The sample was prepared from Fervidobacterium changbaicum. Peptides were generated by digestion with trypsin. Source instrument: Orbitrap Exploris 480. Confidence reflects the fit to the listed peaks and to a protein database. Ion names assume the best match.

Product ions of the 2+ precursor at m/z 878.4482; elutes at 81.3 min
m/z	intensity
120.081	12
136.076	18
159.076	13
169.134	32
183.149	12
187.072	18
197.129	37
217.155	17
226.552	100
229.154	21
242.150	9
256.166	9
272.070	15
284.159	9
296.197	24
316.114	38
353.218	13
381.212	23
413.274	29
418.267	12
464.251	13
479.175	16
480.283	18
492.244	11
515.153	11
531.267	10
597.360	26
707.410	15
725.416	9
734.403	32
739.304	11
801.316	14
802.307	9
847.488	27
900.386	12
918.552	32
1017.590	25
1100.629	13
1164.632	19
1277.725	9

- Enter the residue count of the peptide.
  Peptide length = 17 residues.

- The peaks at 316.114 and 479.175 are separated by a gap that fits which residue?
  The two peaks differ by 163.061; this matches tyrosine (Y), residue mass 163.063.

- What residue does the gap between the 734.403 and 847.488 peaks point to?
  Here the gap is 113.085, a match for leucine or isoleucine (L/I) with its residue mass of 113.084.

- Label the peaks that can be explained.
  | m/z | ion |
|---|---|
| 418.267 | y4 |
| 734.403 | y8 |
| 847.488 | y9 +L |
| 1017.590 | y11 +VA |
| 1164.632 | y12 +M[Oxidation] |
| 1277.725 | y13 +I |
| 187.072 | b2 +DA |
| 316.114 | b3 +E |
| 479.175 | b4 +Y |
| 739.304 | b6 +IM[Oxidation] |
| 1100.629 | y12-CH4SO |
| 159.076 | a2 |
| 242.150 | internal ALG |
| 136.076 | immonium Y |

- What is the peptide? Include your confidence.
  DAEYIM[Oxidation]VALGSTAGTIK, probability 99%